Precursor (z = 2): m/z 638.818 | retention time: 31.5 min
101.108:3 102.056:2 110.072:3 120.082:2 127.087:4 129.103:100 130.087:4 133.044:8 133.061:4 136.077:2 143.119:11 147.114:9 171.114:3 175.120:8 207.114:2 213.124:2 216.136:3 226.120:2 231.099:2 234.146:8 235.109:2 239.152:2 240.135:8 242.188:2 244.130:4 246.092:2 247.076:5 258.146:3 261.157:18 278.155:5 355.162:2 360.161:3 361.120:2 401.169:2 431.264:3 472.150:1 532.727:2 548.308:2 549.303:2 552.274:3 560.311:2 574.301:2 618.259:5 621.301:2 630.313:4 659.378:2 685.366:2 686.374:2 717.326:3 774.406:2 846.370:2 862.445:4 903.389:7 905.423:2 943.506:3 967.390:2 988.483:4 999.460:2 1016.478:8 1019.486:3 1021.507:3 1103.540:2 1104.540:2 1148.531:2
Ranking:
  KENMDVEGIKN (confidence 99%)
Modifications: none; Molecular formula: C52H89N15O20S; Calculated mass: 1275.6129 Da; Matched intensity: 28%; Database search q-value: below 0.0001; Protein: Mitochondrial 54S ribosomal protein YmL27 (MRPL27, Q5AHY8); Protein positions: 158-168; Species: Candida albicans
Assigned peaks: 101.108 a_1 | 102.056 imm(E) | 133.061 y_1 | 240.135 b_2-H2O | 244.130 y_2-NH3 | 258.146 b_2 | 261.157 y_2 | 355.162 b_3-NH3 | 361.120 int(NMD) | 401.169 int(DVEG) | 431.264 y_4 | 560.311 y_5 | 618.259 b_5 | 659.378 y_6 | 717.326 b_6 | 774.406 y_7 | 846.370 b_7 | 903.389 b_8 | 988.483 a_9 | 999.460 b_9-NH3 | 1016.478 b_9 | 1019.486 y_9 | 1148.531 y_10

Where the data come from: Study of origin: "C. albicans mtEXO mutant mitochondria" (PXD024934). Taxonomy: Candida albicans. Isolated mitochondria; filter-aided sample preparation with trypsin digestion on 30 kDa spin filters; LC-MS/MS on an LTQ Orbitrap Elite. The sample: material: isolated mitochondria; extract: FASP trypsin digest. Proteins were digested with trypsin. MS2 spectra: HCD, acquired on LTQ Orbitrap Elite.